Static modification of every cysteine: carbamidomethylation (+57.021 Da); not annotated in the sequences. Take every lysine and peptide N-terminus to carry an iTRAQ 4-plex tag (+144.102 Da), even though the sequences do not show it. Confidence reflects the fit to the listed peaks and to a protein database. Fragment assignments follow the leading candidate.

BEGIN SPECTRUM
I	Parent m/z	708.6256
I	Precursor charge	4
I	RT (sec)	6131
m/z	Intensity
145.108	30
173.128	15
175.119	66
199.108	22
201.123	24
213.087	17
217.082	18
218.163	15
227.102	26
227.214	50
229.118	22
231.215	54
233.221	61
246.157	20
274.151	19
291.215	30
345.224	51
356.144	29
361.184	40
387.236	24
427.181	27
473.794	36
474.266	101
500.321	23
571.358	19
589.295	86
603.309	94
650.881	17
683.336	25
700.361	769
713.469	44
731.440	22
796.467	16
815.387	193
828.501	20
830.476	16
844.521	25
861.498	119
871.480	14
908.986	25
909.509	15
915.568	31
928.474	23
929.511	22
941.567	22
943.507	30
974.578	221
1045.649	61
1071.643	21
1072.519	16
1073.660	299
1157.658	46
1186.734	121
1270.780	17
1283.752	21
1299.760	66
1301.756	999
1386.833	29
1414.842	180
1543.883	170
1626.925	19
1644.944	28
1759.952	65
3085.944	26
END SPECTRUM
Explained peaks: 145.11 = tag ion; 173.13 = int SI-CO; 175.12 = y1; 199.11 = int PE-CO; 201.12 = int SI; 213.09 = int DP; 217.08 = int TD; 218.16 = a1; 227.10 = int PE; 229.12 = int DL; 246.16 = b1; 345.22 = y3; 356.14 = int PEE; 361.18 = b2; 427.18 = int PEEA; 474.27 = b3; 589.30 = b4; 603.31 = y5; 683.34 = y6-NH3; 700.36 = y6; 815.39 = y7; 861.50 = b5; 871.48 = b13-H2O(2+); 908.99 = b14(2+); 928.47 = y8; 943.51 = b15-H2O(2+); 974.58 = b6; 1072.52 = y10; 1186.73 = b8; 1283.75 = b9-H2O; 1301.76 = b9; 1414.84 = b10; 1543.88 = b11; 1626.93 = b12-H2O; 1644.94 = b12; 1759.95 = b13
Plausible peptides:
- TDLDKLVLDIETDGSIDPEEAVR (confidence 99%)
Modifications: only the fixed ones; Chemical formula: C116[13C]6H203N29[15N]2O45; Monoisotopic mass: 2830.4691 Da; Error: +1.5 ppm; Protein match: DNA-directed RNA polymerase subunit alpha (rpoA, Q5F5V2); Protein positions: 195-217

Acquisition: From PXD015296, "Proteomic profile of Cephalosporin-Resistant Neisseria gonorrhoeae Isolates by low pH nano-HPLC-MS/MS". Species sampled: Neisseria gonorrhoeae. The sample: material: cells; medium: GC agar; time: 20 h growth; extract: whole-cell lysate, tryptic peptides; itraq channels: reference strain ATCC 49226 (114) and three cephalosporin-resistant clinical isolates (115, 116, 117). The peptides result from digestion with trypsin. Note that the instrument was Q Exactive.